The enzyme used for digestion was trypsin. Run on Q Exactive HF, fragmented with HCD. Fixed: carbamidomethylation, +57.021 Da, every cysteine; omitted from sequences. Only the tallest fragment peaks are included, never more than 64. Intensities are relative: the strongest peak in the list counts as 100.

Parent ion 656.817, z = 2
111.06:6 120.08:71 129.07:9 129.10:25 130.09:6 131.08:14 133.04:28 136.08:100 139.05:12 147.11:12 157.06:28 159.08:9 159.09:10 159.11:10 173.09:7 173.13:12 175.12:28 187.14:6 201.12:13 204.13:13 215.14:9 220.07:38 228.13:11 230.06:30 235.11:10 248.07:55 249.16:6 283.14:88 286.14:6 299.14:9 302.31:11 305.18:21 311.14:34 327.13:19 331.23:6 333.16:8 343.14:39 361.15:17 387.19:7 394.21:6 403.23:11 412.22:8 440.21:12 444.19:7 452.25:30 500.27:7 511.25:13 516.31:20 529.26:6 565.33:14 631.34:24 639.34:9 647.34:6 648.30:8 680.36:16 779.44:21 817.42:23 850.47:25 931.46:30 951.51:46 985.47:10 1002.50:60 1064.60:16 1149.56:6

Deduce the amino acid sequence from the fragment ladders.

The precursor at m/z 656.817, charge 2+, has a neutral mass of 1311.619 Da.

y series read C-terminus first; origin at water plus a proton (19.018):
y1 175.12: +156.10 = R
y3 403.23: +228.11 = a gap (could be D + L/I, or E + V, or M + P, in either order)
y4 516.31: +113.08 = L/I
y5 631.34: +115.03 = D
y6 817.42: +186.08 = W
y7 931.46: +114.04 = N
y8 1002.50: +71.04 = A
y9 1149.56: +147.06 = F
MH+ minus the last y ion: 163.07 = Y

So far the sequence reads YFANWDL<gap 228.11>R, with masses in place of the unread parts. Leu and Ile weigh the same, so both are written L.

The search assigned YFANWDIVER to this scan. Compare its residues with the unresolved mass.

228.11 = VE (calculated 228.111)
Its calculated mass is 1311.625 Da, and the precursor gives 1311.619.

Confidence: very strong
Annotation: 175.12 = y1 | 403.23 = y3 | 516.31 = y4 | 631.34 = y5 | 817.42 = y6 | 931.46 = y7 | 1002.50 = y8 | 1149.56 = y9 | 311.14 = b2 | 985.47 = y8-NH3 | 283.14 = a2 | 648.30 = prec-NH3++ | 120.08 = F immonium | 136.08 = Y immonium | 159.09 = W immonium
Apparently also in the isolation window: CSITAVDIFTGK (2+), giving 147.11 = y1 | 204.13 = y2 | 248.07 = b2 | 305.18 = y3 | 361.15 = b3 | 452.25 = y4 | 565.33 = y5 | 680.36 = y6 | 850.47 = y8 | 951.51 = y9 | 1064.60 = y10